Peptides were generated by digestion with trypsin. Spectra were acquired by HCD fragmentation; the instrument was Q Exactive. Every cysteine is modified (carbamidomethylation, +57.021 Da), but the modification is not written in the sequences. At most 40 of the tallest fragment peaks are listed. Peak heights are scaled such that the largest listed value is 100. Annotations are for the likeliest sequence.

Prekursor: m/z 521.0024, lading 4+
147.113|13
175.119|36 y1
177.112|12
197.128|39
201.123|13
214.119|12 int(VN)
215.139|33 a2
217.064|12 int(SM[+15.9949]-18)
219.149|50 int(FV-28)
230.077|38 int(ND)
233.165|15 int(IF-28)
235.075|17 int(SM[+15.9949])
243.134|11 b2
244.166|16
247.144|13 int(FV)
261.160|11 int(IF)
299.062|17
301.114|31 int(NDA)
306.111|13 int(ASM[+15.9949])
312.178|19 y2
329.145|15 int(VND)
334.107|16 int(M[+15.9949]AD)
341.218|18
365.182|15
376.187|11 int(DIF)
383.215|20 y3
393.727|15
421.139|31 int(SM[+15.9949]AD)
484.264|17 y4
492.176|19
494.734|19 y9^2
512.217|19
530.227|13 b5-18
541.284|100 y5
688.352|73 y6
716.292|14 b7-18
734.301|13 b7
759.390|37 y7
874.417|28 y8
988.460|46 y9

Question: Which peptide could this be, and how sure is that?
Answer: ELASM[+15.9949]ADIFVNDAFGTAHR (very strong)

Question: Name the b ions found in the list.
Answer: b2 and b7.